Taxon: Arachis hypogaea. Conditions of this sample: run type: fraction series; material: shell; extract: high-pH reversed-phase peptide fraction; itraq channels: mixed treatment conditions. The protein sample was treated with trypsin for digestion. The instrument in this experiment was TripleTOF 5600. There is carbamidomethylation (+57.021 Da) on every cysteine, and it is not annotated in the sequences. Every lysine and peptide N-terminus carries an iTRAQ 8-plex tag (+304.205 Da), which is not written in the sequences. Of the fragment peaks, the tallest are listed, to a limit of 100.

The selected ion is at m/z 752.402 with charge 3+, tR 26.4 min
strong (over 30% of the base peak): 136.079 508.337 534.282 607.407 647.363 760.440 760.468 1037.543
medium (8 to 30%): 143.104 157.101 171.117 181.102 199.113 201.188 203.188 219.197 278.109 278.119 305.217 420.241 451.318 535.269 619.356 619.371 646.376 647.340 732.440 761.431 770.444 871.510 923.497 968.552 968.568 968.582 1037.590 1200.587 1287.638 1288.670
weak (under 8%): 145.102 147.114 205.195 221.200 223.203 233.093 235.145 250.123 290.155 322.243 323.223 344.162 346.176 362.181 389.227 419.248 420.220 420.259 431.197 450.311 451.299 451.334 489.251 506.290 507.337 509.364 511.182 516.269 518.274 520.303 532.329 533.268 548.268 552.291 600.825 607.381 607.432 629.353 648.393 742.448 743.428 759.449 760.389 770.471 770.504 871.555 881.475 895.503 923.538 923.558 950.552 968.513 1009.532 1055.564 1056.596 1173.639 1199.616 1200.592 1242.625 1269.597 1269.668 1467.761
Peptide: DNLIYNYSPTYVGK - confident, 99%
Formula: C90[13C]14H159N23[15N]2O30
Calculated monoisotopic mass: 2254.2095 Da
Explained intensity: 44%
Cleavages seen: 13 of 13
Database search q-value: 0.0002
Protein match: folate gamma-glutamyl hydrolase (Ahy_B08g092264, A0A444Y3F7)
Taxon: Arachis hypogaea
Measured neutral mass: 2254.184 Da
Explained peaks:
mz,ion
647.363,b3
760.440,b4
534.282,b2
508.337,y2
1037.543,b6
607.407,y3
420.241,b1
923.497,b5
619.371,a3
451.318,y1
1287.638,b8
871.510,y5
968.568,y6
1037.590,y7-18
1200.592,b7
770.471,y4
950.552,y6-18
629.353,b3-18
600.825,y8-18^2
1467.761,b10-18
506.290,a2
743.428,b4-17
742.448,b4-18
516.269,b2-18